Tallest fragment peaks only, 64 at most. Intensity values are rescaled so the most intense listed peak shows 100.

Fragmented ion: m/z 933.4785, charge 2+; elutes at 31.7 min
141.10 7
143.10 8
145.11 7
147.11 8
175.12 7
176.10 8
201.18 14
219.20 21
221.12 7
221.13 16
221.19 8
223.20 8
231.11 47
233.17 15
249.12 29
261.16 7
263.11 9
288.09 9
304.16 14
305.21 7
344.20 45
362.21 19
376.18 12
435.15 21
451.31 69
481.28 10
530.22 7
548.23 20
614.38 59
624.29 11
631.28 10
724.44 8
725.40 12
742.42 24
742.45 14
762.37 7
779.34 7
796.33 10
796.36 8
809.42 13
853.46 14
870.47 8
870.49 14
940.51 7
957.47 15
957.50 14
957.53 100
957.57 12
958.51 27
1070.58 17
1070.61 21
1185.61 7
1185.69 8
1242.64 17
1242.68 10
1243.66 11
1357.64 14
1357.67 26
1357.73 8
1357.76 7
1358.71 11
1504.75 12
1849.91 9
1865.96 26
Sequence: FTLFDGDISQQYK(itraq8), 0.99
Modified residues: an iTRAQ 8-plex tag on K13 | Chemical formula: C79[13C]7H128N19[15N]O26 | Error: -4.8 ppm | From protein: Bet v I/Major latex protein domain-containing protein (Ahy_B08g090121, A0A444XZI9) | Protein's organism: Arachis hypogaea | Measured neutral mass: 1864.942 Da
Annotated peaks: [(231.11, "b2-H2O+"), (249.12, "b2+"), (261.16, "internal-LF"), (305.21, "whole tag"), (344.20, "b3-H2O+"), (362.21, "b3+"), (435.15, "internal-FDGD"), (451.31, "y1+"), (614.38, "y2+"), (624.29, "b5+"), (725.40, "y3-NH3+"), (742.45, "y3+"), (796.36, "b7+"), (809.42, "y11++"), (853.46, "y4-NH3+"), (870.49, "y4+"), (940.51, "y5-NH3+"), (957.53, "y5+"), (1070.61, "y6+"), (1242.68, "y8+"), (1357.67, "y9+"), (1504.75, "y10+"), (1865.96, "prec+")]

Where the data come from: Taxonomy: Arachis hypogaea. The sample: run type: fraction series; material: shell; extract: high-pH reversed-phase peptide fraction; itraq channels: mixed treatment conditions. Enzyme used for proteolysis: trypsin. Instrument: TripleTOF 5600.